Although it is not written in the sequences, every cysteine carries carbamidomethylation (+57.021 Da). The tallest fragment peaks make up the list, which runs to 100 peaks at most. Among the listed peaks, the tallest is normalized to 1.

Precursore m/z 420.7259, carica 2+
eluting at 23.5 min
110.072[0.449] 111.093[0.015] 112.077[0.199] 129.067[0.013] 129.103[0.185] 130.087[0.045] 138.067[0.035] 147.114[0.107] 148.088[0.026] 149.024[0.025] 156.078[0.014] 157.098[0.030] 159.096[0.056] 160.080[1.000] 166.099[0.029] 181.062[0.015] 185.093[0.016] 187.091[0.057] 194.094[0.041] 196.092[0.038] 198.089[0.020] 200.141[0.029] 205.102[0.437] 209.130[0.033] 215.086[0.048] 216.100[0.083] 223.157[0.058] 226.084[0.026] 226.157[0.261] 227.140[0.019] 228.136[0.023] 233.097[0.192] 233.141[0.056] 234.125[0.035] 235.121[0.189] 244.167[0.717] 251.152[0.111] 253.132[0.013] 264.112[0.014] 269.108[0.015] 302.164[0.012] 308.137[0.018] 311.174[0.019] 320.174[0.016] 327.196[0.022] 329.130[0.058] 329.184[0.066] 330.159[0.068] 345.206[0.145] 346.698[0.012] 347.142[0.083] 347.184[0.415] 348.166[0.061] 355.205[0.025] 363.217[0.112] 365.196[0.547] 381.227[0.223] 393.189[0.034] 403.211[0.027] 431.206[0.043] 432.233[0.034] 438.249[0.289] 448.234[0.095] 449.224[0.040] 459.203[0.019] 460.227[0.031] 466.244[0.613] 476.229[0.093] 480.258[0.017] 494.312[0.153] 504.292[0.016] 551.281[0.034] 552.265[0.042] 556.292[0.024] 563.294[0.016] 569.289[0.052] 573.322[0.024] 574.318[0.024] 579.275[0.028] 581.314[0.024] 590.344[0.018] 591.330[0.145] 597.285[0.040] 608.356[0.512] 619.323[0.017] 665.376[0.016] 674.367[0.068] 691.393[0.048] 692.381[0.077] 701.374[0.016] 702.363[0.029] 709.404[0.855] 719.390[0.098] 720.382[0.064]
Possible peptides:
- MTNLHPK (99%)
Chemical formula: C36H61N11O10S
Mass error: +5.8 ppm
Cleavages seen: 6 of 6
Protein match: tRNA wybutosine-synthesizing protein 3 homolog (TYW3, Q6IPR3)
Species: Homo sapiens
Neutral mass: 839.437 Da
Matched peaks: 709.404 = y6; 244.167 = y2; 466.244 = int TNLH; 365.196 = int NLH; 608.356 = y5; 110.072 = H immonium; 205.102 = a2; 226.157 = y2-H2O; 381.227 = y3; 233.097 = b2; 235.121 = int HP; 129.103 = y1-H2O; 494.312 = y4; 591.330 = y5-NH3; 363.217 = y3-H2O; 251.152 = int LH; 147.114 = y1; 216.100 = int TN; 347.142 = b3; 692.381 = y6-NH3; 329.184 = int TNL; 223.157 = int LH-CO; 329.130 = b3-H2O; 569.289 = a5; 215.086 = b2-H2O; 691.393 = y6-H2O; 130.087 = y1-NH3; 597.285 = b5; 432.233 = a4; 460.227 = b4; 200.141 = int NL-CO; 579.275 = b5-H2O; 355.205 = y6²⁺; 228.136 = int NL; 198.089 = int TN-H2O; 311.174 = int TNL-H2O; 227.140 = y2-NH3

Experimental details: The origin of the sample is Homo sapiens. Precursors were fragmented using HCD.